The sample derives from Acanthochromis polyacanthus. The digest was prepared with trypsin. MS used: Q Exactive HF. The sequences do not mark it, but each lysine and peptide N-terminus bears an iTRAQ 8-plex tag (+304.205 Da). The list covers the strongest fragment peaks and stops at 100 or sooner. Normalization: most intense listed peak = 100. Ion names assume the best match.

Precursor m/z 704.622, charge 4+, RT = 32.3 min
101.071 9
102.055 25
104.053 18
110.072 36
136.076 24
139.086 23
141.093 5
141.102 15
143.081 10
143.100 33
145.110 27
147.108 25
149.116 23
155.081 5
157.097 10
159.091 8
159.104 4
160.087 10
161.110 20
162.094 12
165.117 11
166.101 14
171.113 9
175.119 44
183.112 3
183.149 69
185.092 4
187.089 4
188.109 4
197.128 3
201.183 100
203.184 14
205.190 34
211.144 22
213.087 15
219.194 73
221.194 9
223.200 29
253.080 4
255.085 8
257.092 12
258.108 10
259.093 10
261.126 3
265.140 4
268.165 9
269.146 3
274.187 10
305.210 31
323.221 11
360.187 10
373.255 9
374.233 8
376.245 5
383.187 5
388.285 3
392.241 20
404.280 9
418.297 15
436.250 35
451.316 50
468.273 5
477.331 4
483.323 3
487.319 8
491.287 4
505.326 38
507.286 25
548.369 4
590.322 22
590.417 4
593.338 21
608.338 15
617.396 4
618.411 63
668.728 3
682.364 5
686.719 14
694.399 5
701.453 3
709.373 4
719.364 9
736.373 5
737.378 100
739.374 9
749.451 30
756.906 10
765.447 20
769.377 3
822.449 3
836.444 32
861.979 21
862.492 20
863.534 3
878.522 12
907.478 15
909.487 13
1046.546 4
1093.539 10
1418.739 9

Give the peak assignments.
175.119 = y1, 274.187 = y2, 373.255 = y3, 593.338 = y5, 756.906 = y10(2+), 861.979 = y12(2+), 436.250 = b1, 507.286 = b2, 608.338 = b3, 737.378 = b4, 836.444 = b5, 907.478 = b6, 1093.539 = b8, 590.322 = b3-H2O, 719.364 = b4-H2O, 258.108 = int AAD, 268.165 = int PLG, 102.055 = imm. E, 104.053 = imm. M, 136.076 = imm. Y, 159.091 = imm. W, 305.210 = tag ion

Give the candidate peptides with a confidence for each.
MATEVAADPLGDEWKGYVVR
Assignment confidence: fairly confident, 90%
Likely interfering peptide: SIIMLPIGGFDDGM[+15.9949]HSQNEK [z=4] - 451.316 = y1, 505.326 = b2, 618.411 = b3, 694.399 = y3, 749.451 = b4, 909.487 = y5, 1046.546 = y6